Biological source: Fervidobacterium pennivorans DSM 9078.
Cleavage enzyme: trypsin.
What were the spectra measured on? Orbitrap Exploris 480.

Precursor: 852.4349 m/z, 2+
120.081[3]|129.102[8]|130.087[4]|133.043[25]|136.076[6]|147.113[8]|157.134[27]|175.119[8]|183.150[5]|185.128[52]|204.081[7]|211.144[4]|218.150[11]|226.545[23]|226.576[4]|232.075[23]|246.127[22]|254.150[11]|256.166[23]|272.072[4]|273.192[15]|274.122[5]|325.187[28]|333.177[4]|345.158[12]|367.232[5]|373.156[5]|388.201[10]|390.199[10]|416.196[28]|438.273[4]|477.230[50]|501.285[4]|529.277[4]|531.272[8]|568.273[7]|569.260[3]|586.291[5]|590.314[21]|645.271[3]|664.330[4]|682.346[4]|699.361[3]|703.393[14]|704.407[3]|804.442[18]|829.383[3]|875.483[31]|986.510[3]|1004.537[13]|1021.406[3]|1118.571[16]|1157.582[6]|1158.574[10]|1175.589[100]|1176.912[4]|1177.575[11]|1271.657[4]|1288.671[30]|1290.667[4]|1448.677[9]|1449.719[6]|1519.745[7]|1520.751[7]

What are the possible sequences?
ALAC(+57.02)IGNEATLISGDAK (99%)

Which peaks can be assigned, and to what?
1175.589: y12+
185.128: b2+
477.230: y5+
875.483: y9+
1288.671: y13+
416.196: b4+
157.134: a2+
133.043: imm C(cam)
232.075: internal AC(+57.02)
256.166: b3+
246.127: internal C(+57.02)I-CO
590.314: y6+
804.442: y8+
1118.571: y11+
703.393: y7+
1004.537: y10+
345.158: internal LAC(+57.02)
218.150: y2+
388.201: a4+
390.199: y4+
1158.574: y12-NH3+
129.102: y1-H2O+
147.113: y1+
204.081: internal AC(+57.02)-CO
1520.751: y15+ isotope
1519.745: y15+
1157.582: y12-H2O+
274.122: internal C(+57.02)I
586.291: b6+
1271.657: y13-NH3+
333.177: y3+
501.285: a5+
130.087: y1-NH3+
529.277: b5+
829.383: b8+
986.510: y10-H2O+

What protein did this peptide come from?
DUF4438 domain-containing protein (Ferpe_0637, H9UB73), residues 91 to 107.

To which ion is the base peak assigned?
m/z: 1175.589 | Ion: y12+ | Description: the last 12 residues (GNEATLISGDAK), charge 1+